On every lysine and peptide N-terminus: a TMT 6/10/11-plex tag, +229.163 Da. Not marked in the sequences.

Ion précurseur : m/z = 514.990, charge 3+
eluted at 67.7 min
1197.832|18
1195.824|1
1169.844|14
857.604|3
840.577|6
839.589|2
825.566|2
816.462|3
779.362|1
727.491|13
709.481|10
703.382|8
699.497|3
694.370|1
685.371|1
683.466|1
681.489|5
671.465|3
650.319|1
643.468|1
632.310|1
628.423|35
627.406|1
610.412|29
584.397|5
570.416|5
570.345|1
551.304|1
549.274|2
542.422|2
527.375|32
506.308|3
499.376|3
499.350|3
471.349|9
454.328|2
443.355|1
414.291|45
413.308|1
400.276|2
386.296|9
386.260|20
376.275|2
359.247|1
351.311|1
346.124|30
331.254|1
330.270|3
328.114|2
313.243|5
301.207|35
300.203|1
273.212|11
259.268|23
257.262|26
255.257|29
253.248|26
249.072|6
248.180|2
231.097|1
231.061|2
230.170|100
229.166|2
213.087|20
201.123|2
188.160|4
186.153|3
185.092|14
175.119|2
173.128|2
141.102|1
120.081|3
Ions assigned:
249.07 y2
346.12 y3
703.38 y4
816.46 y5
301.21 b1
414.29 b2
527.38 b3
628.42 b4
727.49 b5
840.58 b6
1197.83 b7
231.06 y2-H2O
328.11 y3-H2O
685.37 y4-H2O
610.41 b4-H2O
709.48 b5-H2O
273.21 a1
386.30 a2
499.38 a3
699.50 a5
1169.84 a7
173.13 internal TV-CO
185.09 internal PD-CO
201.12 internal TV
213.09 internal PD
443.36 internal LK-CO
471.35 internal LK
570.35 internal KPD
570.42 internal VLK
671.47 internal TVLK
230.17 cleaved tag
Best hit: AILTVLKPDD (confident)
Formula: C65[13C]8H125N13[15N]2O20 | Theoretical neutral mass: 1541.9434 Da | Matched intensity: 70% | Backbone bonds with an ion: 8 of 9 | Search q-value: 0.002 | Cleavage: one end was not made by the enzyme

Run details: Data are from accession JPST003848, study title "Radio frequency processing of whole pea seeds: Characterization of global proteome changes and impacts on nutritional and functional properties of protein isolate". This one is from Lathyrus oleraceus subsp. oleraceus. Experimental condition: material: seed protein isolate. Digestion enzyme: trypsin. Mass spectrometer used: Q Exactive.